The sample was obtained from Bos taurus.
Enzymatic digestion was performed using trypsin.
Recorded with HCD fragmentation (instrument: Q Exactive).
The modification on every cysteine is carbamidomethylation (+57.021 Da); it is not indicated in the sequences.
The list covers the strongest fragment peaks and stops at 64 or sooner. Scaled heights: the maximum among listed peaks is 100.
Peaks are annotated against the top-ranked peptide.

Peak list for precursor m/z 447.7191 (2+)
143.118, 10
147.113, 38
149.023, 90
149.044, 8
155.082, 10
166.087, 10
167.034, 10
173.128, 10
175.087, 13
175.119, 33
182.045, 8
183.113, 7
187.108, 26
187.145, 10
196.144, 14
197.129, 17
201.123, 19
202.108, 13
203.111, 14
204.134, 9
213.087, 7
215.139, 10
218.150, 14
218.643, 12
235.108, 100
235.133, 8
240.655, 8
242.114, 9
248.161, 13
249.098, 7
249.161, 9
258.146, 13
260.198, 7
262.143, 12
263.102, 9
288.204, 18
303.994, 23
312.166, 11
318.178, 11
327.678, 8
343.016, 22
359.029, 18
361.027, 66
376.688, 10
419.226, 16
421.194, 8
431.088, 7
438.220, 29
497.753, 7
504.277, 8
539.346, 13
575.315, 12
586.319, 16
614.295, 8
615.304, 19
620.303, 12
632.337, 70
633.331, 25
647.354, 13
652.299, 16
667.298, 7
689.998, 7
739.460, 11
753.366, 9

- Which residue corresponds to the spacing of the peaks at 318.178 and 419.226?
  The residue matching the gap of 101.048 is threonine (T), residue mass 101.048.

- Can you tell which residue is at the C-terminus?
  K (lysine).

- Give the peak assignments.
  147.11 (y1), 187.11 (y2-NH3), 204.13 (y2), 235.11 (a2), 258.15 (int(GVT)), 263.10 (b2), 318.18 (y3), 419.23 (y4), 575.32 (y6), 615.30 (y7-NH3), 632.34 (y7)

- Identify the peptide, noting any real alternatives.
  - DFGGVTNGK - 0.99

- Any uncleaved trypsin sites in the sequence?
  Count: 0.

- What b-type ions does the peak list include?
  b2.